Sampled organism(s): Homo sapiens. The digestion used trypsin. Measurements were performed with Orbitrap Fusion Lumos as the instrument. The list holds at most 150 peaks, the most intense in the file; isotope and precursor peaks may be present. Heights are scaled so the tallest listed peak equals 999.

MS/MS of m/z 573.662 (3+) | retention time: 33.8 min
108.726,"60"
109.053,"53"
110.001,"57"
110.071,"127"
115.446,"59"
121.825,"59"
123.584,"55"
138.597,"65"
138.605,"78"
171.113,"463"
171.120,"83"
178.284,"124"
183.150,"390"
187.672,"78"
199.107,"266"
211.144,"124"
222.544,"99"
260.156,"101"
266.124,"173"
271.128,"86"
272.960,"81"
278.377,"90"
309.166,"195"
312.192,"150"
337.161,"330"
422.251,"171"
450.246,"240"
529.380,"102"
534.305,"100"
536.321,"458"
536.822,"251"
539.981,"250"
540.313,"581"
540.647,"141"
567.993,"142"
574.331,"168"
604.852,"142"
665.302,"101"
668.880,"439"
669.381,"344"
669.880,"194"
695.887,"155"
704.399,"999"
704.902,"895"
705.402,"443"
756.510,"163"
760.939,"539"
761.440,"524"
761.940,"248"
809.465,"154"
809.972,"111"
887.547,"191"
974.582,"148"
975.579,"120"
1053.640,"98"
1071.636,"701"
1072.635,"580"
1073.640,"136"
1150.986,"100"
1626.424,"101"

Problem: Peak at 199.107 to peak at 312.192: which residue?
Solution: Observed 113.085, residue mass 113.084, matched to leucine or isoleucine (L/I).

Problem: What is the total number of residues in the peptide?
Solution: It contains 16 residues.

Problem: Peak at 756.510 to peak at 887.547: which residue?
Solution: The gap is 131.037, which matches methionine (M), residue mass 131.040.

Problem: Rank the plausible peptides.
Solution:
  TPIAAGHPSMNLLLRK (confidence 99%)

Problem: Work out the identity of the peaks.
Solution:
110.071	imm H
171.113	a2
183.150	int(PI-CO)
199.107	b2
211.144	int(PI)
266.124	int(AGH)
312.192	b3
337.161	int(AAGH)
529.380	y4
536.321	y9 2+
536.822	y9 2+ iso1
539.981	y15 3+
567.993	parent-NH3 3+
604.852	y10 2+
668.880	y12 2+
669.381	y12 2+ iso1
669.880	y12 2+ iso2
695.887	y13-NH3 2+
704.399	y13 2+
704.902	y13 2+ iso1
705.402	y13 2+ iso2
756.510	y6
760.939	y14 2+
761.440	y14 2+ iso1
761.940	y14 2+ iso2
809.465	y15 2+
809.972	y15 2+ iso1
887.547	y7
974.582	y8
975.579	y8 iso1
1071.636	y9
1072.635	y9 iso1
1073.640	y9 iso2